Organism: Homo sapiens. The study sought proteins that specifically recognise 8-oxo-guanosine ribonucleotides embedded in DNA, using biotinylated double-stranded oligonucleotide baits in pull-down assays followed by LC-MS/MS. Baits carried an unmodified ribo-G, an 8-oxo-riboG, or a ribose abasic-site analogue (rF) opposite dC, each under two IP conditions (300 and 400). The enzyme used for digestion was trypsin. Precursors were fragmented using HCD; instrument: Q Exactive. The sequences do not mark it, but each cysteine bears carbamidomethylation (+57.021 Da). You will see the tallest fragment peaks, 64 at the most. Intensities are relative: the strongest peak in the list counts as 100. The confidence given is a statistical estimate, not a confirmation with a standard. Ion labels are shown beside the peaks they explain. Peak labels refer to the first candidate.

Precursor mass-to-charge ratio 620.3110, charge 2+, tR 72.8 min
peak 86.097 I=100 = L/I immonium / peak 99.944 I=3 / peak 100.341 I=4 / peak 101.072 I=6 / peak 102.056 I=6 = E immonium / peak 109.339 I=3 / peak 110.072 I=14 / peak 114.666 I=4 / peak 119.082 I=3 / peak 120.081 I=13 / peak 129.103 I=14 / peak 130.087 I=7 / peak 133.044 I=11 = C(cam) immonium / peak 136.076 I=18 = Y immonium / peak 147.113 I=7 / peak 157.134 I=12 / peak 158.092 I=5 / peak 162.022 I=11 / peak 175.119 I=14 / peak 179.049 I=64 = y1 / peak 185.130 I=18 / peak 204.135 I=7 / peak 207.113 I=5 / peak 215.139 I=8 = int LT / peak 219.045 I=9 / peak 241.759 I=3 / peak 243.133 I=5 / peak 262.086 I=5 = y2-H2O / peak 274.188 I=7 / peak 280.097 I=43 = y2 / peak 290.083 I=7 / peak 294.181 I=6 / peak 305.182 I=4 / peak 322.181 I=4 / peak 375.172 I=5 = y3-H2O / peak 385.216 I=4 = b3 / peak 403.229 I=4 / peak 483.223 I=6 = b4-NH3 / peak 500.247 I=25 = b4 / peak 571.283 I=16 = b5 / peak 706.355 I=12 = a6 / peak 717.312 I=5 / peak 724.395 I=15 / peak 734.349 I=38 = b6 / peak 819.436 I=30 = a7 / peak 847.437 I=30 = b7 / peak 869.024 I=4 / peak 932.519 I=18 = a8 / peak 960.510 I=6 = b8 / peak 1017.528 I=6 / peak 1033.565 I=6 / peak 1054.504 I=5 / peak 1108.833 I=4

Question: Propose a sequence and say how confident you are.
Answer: RVEDAYILTC
Probability correct: 99%

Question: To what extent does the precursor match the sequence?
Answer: From the calculated m/z, 620.3055, an error of +8.8 ppm follows.